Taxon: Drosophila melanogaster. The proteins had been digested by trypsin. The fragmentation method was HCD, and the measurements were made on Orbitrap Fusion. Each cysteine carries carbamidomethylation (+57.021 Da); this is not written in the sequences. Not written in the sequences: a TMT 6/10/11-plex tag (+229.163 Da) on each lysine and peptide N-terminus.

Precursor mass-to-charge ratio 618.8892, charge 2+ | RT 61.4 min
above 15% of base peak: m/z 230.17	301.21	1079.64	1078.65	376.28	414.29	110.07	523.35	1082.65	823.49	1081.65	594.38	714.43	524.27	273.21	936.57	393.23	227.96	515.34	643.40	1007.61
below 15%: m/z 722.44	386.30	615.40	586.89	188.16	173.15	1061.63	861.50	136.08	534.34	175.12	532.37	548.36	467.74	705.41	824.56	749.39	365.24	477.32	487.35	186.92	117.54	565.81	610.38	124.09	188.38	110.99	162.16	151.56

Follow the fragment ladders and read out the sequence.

Since the precursor at m/z 618.8892 has charge 2+, its neutral mass is 1235.764 Da.

The y ions, taken from the C-terminus, build up from water plus a proton (19.018):
y1 376.28: +357.26 = K(+229.16)
y2 523.35: +147.07 = F
y3 594.38: +71.03 = A
y4 722.44: +128.06 = Q
y5 823.49: +101.05 = T
y6 936.57: +113.08 = L/I
The last y ion falls 300.20 short of MH+, which corresponds to A with the terminal +229.16

For the b series, read from the N-terminus and start from a proton (1.007):
b1 301.21: +300.20 = A with the terminal +229.16
b2 414.29: +113.08 = L/I
b3 515.34: +101.05 = T
b4 643.40: +128.06 = Q
b5 714.43: +71.03 = A
b6 861.50: +147.07 = F
Mass difference, last b ion to MH+ minus H2O: 357.26 = K(+229.16)

Peptide match ALTQAFK; calc. mass 1235.764 Da. The steps do not tell L from I, so the letters chosen there are not shown by the ladders.

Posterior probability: 99%
Marked peaks:
- cleaved tag, 230.17
- b1, 301.21
- y1, 376.28
- b2, 414.29
- y2, 523.35
- y5, 823.49
- y3, 594.38
- b5, 714.43
- a1, 273.21
- y6, 936.57
- b3, 515.34
- b4, 643.40
- y4, 722.44
- a2, 386.30
- a4, 615.40
- b6, 861.50
- y4-NH3, 705.41
- a3, 487.35
- precursor-NH3²⁺, 610.38